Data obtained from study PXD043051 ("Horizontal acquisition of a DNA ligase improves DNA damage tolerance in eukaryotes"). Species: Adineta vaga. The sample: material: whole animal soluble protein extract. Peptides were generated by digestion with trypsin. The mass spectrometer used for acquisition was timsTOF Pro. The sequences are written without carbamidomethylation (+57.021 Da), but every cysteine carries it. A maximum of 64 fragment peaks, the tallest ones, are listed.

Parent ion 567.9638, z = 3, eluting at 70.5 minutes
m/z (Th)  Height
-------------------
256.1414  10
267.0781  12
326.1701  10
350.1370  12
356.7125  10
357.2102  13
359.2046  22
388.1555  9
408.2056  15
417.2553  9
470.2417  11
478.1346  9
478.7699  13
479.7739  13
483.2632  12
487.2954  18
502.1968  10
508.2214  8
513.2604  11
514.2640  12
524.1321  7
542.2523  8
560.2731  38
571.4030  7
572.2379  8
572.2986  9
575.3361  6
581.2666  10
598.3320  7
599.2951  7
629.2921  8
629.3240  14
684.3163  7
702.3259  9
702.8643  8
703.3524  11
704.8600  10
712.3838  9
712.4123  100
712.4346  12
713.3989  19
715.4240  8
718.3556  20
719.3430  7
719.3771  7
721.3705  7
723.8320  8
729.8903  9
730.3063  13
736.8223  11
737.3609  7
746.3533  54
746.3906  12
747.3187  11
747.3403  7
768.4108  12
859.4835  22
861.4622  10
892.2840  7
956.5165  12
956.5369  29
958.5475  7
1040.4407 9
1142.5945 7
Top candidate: PLSFDWPFPQKPSR
Confidence in the match: 0.99
Mods: none | Molecular formula: C82H116N20O20 | Precursor mass error: +1.2 ppm | Matched intensity: 45% | Bond coverage: 8 of 13 | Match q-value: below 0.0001 | Measured neutral mass: 1700.870 Da | Order taken from the database: P1-S3, P9-Q10, P12-R14
Fragment ions: 350.1370 [int(SFD)]; 356.7125 [y6^2+]; 359.2046 [y3]; 470.2417 [int(PFPQ)]; 478.7699 [y8^2+]; 487.2954 [y4]; 560.2731 [b5]; 598.3320 [y5-17]; 629.3240 [y10^2+]; 702.8643 [y11^2+]; 712.4123 [y6]; 718.3556 [a6]; 737.3609 [y12-18^2+]; 746.3533 [b6]; 859.4835 [y7]; 956.5369 [y8]